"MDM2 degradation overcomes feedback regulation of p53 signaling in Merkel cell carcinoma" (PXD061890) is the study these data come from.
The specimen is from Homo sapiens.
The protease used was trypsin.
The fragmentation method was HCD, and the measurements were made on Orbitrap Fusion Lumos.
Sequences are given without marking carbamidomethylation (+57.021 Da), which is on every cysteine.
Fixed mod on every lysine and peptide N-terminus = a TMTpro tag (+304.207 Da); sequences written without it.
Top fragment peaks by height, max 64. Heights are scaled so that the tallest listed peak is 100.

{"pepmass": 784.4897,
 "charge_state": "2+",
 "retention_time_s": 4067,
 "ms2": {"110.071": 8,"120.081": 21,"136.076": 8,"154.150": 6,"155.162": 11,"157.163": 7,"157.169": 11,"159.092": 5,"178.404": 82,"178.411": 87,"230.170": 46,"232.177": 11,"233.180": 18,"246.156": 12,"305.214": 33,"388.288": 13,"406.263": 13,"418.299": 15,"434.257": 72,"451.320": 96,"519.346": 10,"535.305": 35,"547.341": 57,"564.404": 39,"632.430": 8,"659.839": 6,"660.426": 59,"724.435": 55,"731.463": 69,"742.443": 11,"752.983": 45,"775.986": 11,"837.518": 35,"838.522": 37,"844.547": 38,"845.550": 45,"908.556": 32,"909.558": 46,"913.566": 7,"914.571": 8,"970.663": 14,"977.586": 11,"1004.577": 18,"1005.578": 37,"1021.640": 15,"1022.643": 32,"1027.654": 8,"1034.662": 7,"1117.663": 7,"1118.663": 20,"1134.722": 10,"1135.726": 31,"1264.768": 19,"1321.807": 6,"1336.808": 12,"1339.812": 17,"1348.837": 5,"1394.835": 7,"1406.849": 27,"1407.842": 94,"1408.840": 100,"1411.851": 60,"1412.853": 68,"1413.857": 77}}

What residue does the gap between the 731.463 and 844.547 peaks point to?
Here the gap is 113.084, a match for leucine or isoleucine (L/I) with its residue mass of 113.084.

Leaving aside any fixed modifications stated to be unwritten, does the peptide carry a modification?
No, none to report.

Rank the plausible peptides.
{"ELLALCLK": "99%"}

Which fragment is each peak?
451.320 is y1, 434.257 is b1, 731.463 is b4, 660.426 is b3, 547.341 is b2, 724.435 is y3, 564.404 is y2, 844.547 is b5, 838.522 is y4 M+1, 837.518 is y4, 305.214 is cleaved tag, 908.556 is y5, 1004.577 is b6, 1021.640 is y6, 406.263 is a1, 1134.722 is y7, 519.346 is a2, 632.430 is a3, 1117.663 is b7